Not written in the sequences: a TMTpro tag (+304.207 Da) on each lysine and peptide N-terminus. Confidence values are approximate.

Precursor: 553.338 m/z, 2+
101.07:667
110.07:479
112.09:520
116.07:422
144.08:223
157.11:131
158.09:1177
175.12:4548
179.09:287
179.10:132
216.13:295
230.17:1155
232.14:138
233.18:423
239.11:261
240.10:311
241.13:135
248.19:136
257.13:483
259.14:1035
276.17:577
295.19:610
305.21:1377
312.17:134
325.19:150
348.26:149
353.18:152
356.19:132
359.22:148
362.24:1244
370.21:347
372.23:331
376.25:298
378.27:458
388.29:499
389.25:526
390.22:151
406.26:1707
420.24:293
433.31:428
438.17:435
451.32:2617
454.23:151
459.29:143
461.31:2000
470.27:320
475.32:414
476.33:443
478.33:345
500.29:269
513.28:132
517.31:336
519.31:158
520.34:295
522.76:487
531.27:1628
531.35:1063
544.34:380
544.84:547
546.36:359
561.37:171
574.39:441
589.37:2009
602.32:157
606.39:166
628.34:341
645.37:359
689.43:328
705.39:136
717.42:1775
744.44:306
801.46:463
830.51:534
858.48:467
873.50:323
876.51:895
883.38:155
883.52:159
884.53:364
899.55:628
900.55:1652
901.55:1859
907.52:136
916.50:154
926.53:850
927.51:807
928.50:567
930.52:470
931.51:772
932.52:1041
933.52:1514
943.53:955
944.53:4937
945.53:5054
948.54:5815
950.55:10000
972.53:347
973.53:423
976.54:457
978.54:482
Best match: GVQQLTR, near certain
Chemical formula: C41[13C]7H85N13[15N]2O14; Calculated monoisotopic mass: 1104.6576 Da; Share of listed intensity explained: 26%; Bonds covered: 6 of 6; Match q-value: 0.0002; Taxon: Mus musculus; Neutral mass: 1104.661 Da; Residues the ladder does not order: none
Annotation: y1 175.12, b3 589.37, b2 461.31, b4 717.42, intact tag 305.21, b1 362.24, y1-NH3 158.09, y2-NH3 259.14, imm Q 101.07, y2 276.17, b5 830.51, y3 389.25, imm R-NH3 112.09, a2 433.31, precursor-H2O^2 544.34, y5 645.37, internal QQL 370.21, y5-NH3 628.34, y4 517.31, y3-NH3 372.23, a4 689.43, y6 744.44, y4-NH3 500.29, a3 561.37, internal VQQ 356.19, y1-H2O 157.11

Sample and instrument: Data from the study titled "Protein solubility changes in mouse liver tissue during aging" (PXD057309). Sampled organism(s): Mus musculus. Liver fractions run on short gels, in-gel trypsin digestion, TMT 18-plex labelling, pooled, basic pH reverse-phase offline fractionation, nano C18 acidic LC-MS/MS (90 min) in data-dependent HCD mode. Experimental condition: run type: fraction series; material: liver; fraction: 31. Peptides were produced with trypsin as the protease. Spectra were acquired by HCD fragmentation; the instrument was Orbitrap Exploris 480.